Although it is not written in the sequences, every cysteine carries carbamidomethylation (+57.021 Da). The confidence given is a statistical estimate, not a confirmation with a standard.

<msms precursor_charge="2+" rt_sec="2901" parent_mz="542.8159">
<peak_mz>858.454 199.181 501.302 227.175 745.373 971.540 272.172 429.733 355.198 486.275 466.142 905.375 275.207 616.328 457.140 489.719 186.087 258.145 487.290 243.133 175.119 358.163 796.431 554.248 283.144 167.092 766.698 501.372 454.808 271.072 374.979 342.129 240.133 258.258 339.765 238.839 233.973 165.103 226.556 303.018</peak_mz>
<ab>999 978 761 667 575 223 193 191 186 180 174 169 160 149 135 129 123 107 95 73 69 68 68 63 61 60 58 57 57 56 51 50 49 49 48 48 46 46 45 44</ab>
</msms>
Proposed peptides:
1. LLIEDPEKK - 99%
Calculated monoisotopic mass: 1083.6176 Da | Precursor error: -0.3 ppm | Explained intensity: 74% | Cleavages seen: 6 of 8 | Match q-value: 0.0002 | Protein's organism: Aquifex aeolicus | Order not shown by the fragments: P6-E7
Peak identities: 858.454 y7, 199.181 a2, 501.302 y4, 227.175 b2, 745.373 y6, 971.540 y8, 429.733 y7²⁺, 355.198 int. PEK, 486.275 y8²⁺, 275.207 y2, 616.328 y5, 258.145 int. EK, 243.133 int. IE, 358.163 int. IED, 342.129 int. EDP, 240.133 int. EK-H2O

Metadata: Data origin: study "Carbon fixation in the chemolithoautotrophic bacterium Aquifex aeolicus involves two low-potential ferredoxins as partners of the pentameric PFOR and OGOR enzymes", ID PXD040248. The sample was obtained from Aquifex aeolicus. Experimental condition: strain: VF5; material: cells; medium: SME mineral medium with H2/CO2 and thiosulfate; time: late exponential phase; extract: soluble fraction. The proteins underwent trypsin digestion. Acquisition: HCD on Q Exactive.